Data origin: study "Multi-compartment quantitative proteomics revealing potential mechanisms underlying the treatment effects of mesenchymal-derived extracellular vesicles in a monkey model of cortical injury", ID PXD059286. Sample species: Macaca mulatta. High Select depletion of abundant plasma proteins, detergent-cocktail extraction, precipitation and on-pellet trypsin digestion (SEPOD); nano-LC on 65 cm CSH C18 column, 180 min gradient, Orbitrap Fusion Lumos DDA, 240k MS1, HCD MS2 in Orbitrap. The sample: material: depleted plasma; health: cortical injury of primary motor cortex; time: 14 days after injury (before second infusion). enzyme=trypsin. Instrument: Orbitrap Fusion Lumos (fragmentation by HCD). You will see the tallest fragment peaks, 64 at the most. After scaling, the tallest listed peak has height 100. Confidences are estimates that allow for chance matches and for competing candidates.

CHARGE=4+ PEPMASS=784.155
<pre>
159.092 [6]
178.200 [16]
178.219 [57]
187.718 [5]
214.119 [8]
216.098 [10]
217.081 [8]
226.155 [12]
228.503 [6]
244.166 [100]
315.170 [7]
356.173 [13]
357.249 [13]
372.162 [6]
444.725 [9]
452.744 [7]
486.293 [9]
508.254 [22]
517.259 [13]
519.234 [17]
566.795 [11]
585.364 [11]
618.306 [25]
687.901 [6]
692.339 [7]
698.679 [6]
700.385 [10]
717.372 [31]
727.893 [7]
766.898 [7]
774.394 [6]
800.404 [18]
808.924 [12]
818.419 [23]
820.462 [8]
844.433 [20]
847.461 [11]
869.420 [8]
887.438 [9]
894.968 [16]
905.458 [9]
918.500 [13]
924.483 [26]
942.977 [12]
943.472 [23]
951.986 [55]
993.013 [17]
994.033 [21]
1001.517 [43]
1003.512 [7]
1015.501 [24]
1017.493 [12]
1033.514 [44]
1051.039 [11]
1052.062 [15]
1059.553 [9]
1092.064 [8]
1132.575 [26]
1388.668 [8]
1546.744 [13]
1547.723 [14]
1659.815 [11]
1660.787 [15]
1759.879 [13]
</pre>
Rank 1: FAHYVVTSQVVNTANEAREVAFDVEIPK
Assignment confidence: 99%
Chemical formula: C141H217N37O44 | Intensity explained: 66% | Backbone bonds with an ion: 19 of 27 | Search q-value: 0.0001 | Order not fixed by the main ion series: F1-H3, N15-V20, P27-K28
Peak assignments:
<pre>
159.092 [6] <unknown>
178.200 [16] <unknown>
178.219 [57] <unknown>
187.718 [5] <unknown>
214.119 [8] <internal-VN>
216.098 [10] <internal-SQ>
217.081 [8] <unknown>
226.155 [12] <y2-H2O+>
228.503 [6] <unknown>
244.166 [100] <y2+>
315.170 [7] <unknown>
356.173 [13] <b3+>
357.249 [13] <y3+>
372.162 [6] <unknown>
444.725 [9] <unknown>
452.744 [7] <unknown>
486.293 [9] <y4+>
508.254 [22] <b9-H2O++>
517.259 [13] <b9++>
519.234 [17] <b4+>
566.795 [11] <b10++>
585.364 [11] <y5+>
618.306 [25] <b5+>
687.901 [6] <unknown>
692.339 [7] <unknown>
698.679 [6] <unknown>
700.385 [10] <y6+>
717.372 [31] <b6+>
727.893 [7] <unknown>
766.898 [7] <unknown>
774.394 [6] <unknown>
800.404 [18] <b7-H2O+>
808.924 [12] <y14++>
818.419 [23] <b7+>
820.462 [8] <unknown>
844.433 [20] <y15++>
847.461 [11] <y7+>
869.420 [8] <unknown>
887.438 [9] <b8-H2O+>
894.968 [16] <y16++>
905.458 [9] <b8+>
918.500 [13] <y8+>
924.483 [26] <unknown>
942.977 [12] <y17-H2O++>
943.472 [23] <y17-NH3++>
951.986 [55] <y17++>
993.013 [17] <y18-NH3++>
994.033 [21] <unknown>
1001.517 [43] <y18++>
1003.512 [7] <unknown>
1015.501 [24] <b9-H2O+>
1017.493 [12] <unknown>
1033.514 [44] <b9+>
1051.039 [11] <y19++>
1052.062 [15] <unknown>
1059.553 [9] <unknown>
1092.064 [8] <unknown>
1132.575 [26] <b10+>
1388.668 [8] <unknown>
1546.744 [13] <unknown>
1547.723 [14] <unknown>
1659.815 [11] <unknown>
1660.787 [15] <unknown>
1759.879 [13] <unknown>
</pre>